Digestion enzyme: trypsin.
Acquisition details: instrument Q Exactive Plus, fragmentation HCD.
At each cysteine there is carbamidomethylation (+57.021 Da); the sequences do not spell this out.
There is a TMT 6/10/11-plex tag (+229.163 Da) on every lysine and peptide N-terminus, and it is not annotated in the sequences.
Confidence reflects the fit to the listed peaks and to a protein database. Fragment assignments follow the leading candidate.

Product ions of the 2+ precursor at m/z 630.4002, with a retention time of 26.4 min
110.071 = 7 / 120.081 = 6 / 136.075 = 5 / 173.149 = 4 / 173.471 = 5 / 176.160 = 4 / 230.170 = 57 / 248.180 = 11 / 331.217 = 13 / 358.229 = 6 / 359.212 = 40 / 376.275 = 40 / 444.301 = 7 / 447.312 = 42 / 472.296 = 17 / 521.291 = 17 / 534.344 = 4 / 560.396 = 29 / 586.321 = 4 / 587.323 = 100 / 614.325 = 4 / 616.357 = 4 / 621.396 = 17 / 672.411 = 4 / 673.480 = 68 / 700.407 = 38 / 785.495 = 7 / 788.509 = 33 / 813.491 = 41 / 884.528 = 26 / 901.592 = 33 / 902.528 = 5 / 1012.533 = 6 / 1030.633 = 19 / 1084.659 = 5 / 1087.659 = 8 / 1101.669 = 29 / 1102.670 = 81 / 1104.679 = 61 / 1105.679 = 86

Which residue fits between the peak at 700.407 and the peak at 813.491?
gap=113.084; residue=leucine or isoleucine (L/I); residue mass=113.084

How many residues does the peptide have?
It has 7 residues.

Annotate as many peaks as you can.
  587.323 b3
  673.480 y4
  230.170 whole tag
  447.312 y2
  813.491 b5
  359.212 b1
  376.275 y1
  700.407 b4
  901.592 y6
  788.509 y5
  560.396 y3
  884.528 b6
  621.396 parent-H2O 2+
  472.296 b2
  331.217 a1
  444.301 a2
  785.495 a5
  672.411 a4

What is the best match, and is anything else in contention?
1. ELDLLAK (0.99)

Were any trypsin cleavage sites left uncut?
No missed sites.

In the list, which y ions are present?
y1, y2, y3, y4, y5 and y6.